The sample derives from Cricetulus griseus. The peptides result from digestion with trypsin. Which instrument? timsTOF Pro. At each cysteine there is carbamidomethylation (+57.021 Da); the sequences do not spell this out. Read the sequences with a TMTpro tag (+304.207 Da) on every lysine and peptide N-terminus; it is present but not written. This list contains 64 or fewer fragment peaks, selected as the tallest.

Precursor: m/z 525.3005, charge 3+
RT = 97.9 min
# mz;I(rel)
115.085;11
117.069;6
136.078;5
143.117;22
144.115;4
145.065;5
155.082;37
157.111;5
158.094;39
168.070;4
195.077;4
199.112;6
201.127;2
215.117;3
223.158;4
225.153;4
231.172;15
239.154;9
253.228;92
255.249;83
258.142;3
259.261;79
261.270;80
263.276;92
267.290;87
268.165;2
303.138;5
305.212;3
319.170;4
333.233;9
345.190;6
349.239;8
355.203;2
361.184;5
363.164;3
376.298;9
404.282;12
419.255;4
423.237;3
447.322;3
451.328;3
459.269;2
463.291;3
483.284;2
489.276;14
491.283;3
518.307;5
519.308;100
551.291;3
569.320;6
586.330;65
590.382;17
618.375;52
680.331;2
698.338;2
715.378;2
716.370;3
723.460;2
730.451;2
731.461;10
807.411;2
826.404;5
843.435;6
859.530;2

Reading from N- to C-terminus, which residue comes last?
R = arginine.

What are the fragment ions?
319.170 = y3, 489.276 = y5, 586.330 = y6, 715.378 = y7, 843.435 = y8, 404.282 = b1, 519.308 = b2, 618.375 = b3, 731.461 = b4, 859.530 = b5, 158.094 = y1-NH3, 215.117 = y2-NH3, 698.338 = y7-NH3, 826.404 = y8-NH3, 590.382 = a3, 258.142 = internal-GLS, 268.165 = internal-PGL, 305.212 = tag ion

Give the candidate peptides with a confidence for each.
VDVIQEPGLSGR (99%)

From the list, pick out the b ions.
b1, b2, b3, b4 and b5.

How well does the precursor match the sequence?
We calculate m/z 525.3005, so the error is 0.0 ppm.

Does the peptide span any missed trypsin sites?
It has none.

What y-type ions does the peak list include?
y3, y5, y6, y7 and y8.